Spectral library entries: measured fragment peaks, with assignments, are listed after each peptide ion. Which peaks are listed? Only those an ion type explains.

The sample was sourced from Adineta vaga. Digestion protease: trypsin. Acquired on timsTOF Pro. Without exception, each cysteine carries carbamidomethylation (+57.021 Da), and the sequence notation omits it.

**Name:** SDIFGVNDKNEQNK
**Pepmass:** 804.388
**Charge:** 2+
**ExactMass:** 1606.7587
       Product m/z relative abundance              label
========================================================
           316.150                 27                 b3
           520.240                 15                 b5
           591.315                 16                 a6
           619.306                 20                 b6
           632.302                 14                 y5
           760.399                 18                 y6
           875.420                 11                 y7
           989.465                 33                 y8
          1088.537                 10                 y9
          1145.554                116                y10
          1292.627                 91                y11
          1405.711                 37                y12
          1607.769                999             parent
//
Estimated confidence: 0.99

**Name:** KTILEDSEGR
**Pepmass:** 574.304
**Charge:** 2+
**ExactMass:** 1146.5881
       Product m/z relative abundance              label
========================================================
           212.139                 25              b2-18
           232.142                 73                 y2
           343.232                 45                 b3
           448.219                127                 y4
           545.238                 23              y5-18
           563.245                143                 y5
           568.335                 24              b5-17
           674.266                 42              y6-18
           692.285                468                 y6
           700.394                 22                 b6
           805.368                547                 y7
           899.447                 38              b8-17
           916.464                 58                 b8
           918.454                437                 y8
          1001.503                 27              y9-18
          1002.488                 20              y9-17
          1019.502                399                 y9
          1147.599                999             parent
//
Estimated confidence: 0.99

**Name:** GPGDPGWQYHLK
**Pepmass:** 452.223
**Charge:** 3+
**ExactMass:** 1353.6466
       Product m/z relative abundance              label
========================================================
           301.130                208        internal YH
           397.257                180                 y3
           424.184                 97                 b5
           481.210                159                 b6
           542.312                 77              y4-18
           560.321                395                 y4
           600.792                 89              y10^2
           610.266                108    internal PGDPGW
           671.352                142              y5-17
           688.380                471                 y5
           769.343                201    internal PGWQYH
           874.450                146                 y6
           931.481                448                 y7
          1028.540                999                 y8
//
Estimated confidence: 0.99

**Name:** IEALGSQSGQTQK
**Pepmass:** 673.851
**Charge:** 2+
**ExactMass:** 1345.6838
       Product m/z relative abundance              label
========================================================
           215.139                 49                 a2
           243.134                151                 b2
           314.171                296                 b3
           371.194                 32      internal EALG
           376.221                 78                 y3
           399.261                 76                 a4
           427.256                 47                 b4
           484.279                 21                 b5
           504.277                 25                 y4
           561.300                122                 y5
           631.307                 21              y6-17
           648.332                273                 y6
           699.367                 31                 b7
           759.362                 65              y7-17
           776.391                165                 y7
           786.401                 20                 b8
           863.422                251                 y8
           920.444                999                 y9
          1015.526                 21             y10-18
          1033.528                353                y10
          1086.547                104             y11-18
          1104.565                484                y11
          1215.601                 33             y12-18
          1233.608                116                y12
//
Estimated confidence: 0.99